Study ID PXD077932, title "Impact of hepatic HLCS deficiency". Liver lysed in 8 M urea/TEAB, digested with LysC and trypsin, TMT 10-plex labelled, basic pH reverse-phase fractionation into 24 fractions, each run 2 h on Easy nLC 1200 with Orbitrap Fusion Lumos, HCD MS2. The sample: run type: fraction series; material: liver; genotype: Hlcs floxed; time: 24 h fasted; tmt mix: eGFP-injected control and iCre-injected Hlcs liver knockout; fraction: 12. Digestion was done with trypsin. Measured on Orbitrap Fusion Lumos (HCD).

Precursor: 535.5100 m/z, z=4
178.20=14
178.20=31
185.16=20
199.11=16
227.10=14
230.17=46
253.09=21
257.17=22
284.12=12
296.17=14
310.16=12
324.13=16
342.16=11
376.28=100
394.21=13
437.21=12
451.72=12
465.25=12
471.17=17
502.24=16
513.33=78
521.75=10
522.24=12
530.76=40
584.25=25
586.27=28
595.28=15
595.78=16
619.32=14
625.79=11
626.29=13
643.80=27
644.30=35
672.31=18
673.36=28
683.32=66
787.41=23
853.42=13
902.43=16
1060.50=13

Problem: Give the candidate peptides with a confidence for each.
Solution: VLDHAM(ox)IGPEGTDNC(cam)HK(tmt) [near certain]

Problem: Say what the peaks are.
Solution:
* 185.16 = a2
* 199.11 = internal-PE-CO
* 227.10 = internal-PE
* 230.17 = cleaved tag
* 253.09 = internal-DH
* 257.17 = y2²⁺
* 284.12 = internal-GPE
* 324.13 = internal-DHA
* 342.16 = b6²⁺
* 376.28 = y1
* 394.21 = y4²⁺
* 437.21 = internal-LDHA
* 451.72 = y5²⁺
* 465.25 = b4
* 471.17 = internal-DHAM(ox)
* 502.24 = y6²⁺
* 513.33 = y2
* 521.75 = y7-H2O²⁺
* 522.24 = y7-NH3²⁺
* 530.76 = y7²⁺
* 586.27 = y8-H2O²⁺
* 595.28 = y8²⁺
* 595.78 = y8²⁺ 13C
* 619.32 = b6-CH4SO
* 643.80 = y9²⁺
* 644.30 = y9²⁺ 13C
* 672.31 = y10²⁺
* 673.36 = y3
* 683.32 = b6
* 787.41 = y4
* 853.42 = b8
* 902.43 = y5
* 1060.50 = y7

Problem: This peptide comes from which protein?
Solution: Beta-catenin-like protein 1 (Ctnnbl1, Q9CWL8), residues 356 to 372.

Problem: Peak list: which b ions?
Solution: b4, b6 and b8.

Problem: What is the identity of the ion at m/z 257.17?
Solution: Peak m/z 257.17 -> y2²⁺: the last 2 residues (HK), charge 2+.